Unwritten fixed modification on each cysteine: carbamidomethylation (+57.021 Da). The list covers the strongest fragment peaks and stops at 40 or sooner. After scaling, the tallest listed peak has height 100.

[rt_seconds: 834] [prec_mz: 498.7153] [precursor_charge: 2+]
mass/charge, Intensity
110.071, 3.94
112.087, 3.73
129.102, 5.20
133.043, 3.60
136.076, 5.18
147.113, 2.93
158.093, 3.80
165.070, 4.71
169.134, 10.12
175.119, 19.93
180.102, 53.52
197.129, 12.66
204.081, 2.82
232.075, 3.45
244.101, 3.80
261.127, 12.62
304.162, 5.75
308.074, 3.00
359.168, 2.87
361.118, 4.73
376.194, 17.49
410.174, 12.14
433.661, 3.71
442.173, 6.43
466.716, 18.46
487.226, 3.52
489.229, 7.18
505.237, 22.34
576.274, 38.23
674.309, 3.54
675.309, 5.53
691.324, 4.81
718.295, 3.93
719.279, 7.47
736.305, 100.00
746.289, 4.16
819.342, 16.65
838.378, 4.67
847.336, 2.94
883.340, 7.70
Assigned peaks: 736.305 y6, 576.274 y5, 505.237 y4, 175.119 y1, 466.716 p-CH4SO++, 376.194 y3, 819.342 y7-CH4SO, 197.129 b2-CH4SO, 261.127 b2, 410.174 y7-CH4SO++, 883.340 y7, 719.279 y6-NH3, 442.173 y7++, 361.118 internal-CAE, 718.295 y6-H2O, 158.093 y1-NH3, 112.087 imm R-NH3, 433.661 y7-NH3++, 133.043 imm C(cam), 487.226 y4-H2O, 232.075 internal-CA, 308.074 internal-M[Oxidation]C, 359.168 y3-NH3, 204.081 internal-CA-CO
Best hit: LM[Oxidation]CAESNR - near certain, 99%
Modifications: oxidation on M2; Theoretical neutral mass: 995.4165 Da; Mass error: -0.4 ppm; Explained intensity: 72%; Precursor neutral mass: 995.416 Da; Order not shown by the fragments: S6-N7

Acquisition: This one is from Homo sapiens. Experimental condition: clinical group: histologically normal; time: adult; material: prostate; extract: SDS-PAGE gel protein fractionation; method: gel fractionation, LTQ Orbitrap Elite; fraction: 19. Proteins were subjected to digestion with trypsin. The method of fragmentation was HCD.